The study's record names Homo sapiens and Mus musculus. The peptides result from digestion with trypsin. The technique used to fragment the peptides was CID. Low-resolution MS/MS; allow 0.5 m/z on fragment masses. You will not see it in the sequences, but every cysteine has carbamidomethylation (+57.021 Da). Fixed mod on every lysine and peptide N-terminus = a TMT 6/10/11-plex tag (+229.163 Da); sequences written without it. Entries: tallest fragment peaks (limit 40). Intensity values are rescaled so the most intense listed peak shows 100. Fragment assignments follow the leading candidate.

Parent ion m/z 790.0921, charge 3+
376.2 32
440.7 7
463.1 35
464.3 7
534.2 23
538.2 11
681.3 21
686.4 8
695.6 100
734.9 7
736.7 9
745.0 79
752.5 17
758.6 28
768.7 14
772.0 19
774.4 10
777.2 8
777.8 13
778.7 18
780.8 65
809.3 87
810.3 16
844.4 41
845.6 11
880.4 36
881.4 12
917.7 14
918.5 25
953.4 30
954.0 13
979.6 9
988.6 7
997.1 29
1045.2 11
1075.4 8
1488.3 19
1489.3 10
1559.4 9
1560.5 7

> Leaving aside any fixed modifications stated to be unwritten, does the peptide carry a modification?
Yep: oxidation on M16.

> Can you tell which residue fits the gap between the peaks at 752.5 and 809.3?
gap=56.8; residue=glycine (G); residue mass=57.0

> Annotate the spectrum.
376.2	y1 +K
463.1	y2 +S
534.2	y3 +A
681.3	y4 +M[Oxidation]
752.5	y5 +A
809.3	y6 +G
880.4	y7 +A
440.7	y7 2+
979.6	y8 +V
1075.4	b8
538.2	b8 2+
695.6	b11 2+ +DQA
745.0	b12 2+ +V
780.8	b13 2+ +A
917.7	b16 2+ +GAM[Oxidation]
953.4	b17 2+ +A
997.1	b18 2+ +S
686.4	b4-H2O or b11-H2O 2+
844.4	b15 2+ or b6-H2O
464.3	y2 13C
810.3	y6 13C
881.4	y7 13C

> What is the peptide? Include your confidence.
{"IVFDSANVDQAVAGAM[Oxidation]ASK": "near certain"}

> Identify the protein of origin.
Succinate-semialdehyde dehydrogenase, mitochondrial (ALDH5A1, P51649, Homo sapiens), residues 314 to 332; number of other genes with the same peptide: 1.

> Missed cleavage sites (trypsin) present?
None present.